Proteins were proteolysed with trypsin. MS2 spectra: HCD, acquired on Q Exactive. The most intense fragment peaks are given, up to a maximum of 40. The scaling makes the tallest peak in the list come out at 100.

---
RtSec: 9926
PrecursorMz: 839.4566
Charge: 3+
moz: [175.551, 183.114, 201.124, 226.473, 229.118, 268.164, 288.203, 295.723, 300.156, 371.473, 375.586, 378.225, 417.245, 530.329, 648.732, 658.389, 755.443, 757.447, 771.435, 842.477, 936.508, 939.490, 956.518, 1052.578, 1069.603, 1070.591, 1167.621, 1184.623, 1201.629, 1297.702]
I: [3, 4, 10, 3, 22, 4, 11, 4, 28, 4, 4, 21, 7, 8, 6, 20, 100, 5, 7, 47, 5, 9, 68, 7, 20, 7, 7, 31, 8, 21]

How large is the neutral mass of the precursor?
That works out to 2515.348 Da: (m/z − 1.00728) × 3.

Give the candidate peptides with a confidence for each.
LDAMGFTVLATVLDLNSPGALELR
Assignment confidence: secure, 99%

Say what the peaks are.
  201.124 a_2
  229.118 b_2
  288.203 y_2
  300.156 b_3
  378.225 y_7²⁺
  417.245 y_3
  530.329 y_4
  658.389 y_6
  755.443 y_7
  842.477 y_8
  939.490 y_9-NH3
  956.518 y_9
  1052.578 y_10-NH3
  1069.603 y_10
  1184.623 y_11
  1201.629 b_12-H2O
  1297.702 y_12

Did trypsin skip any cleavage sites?
Missed sites: 0.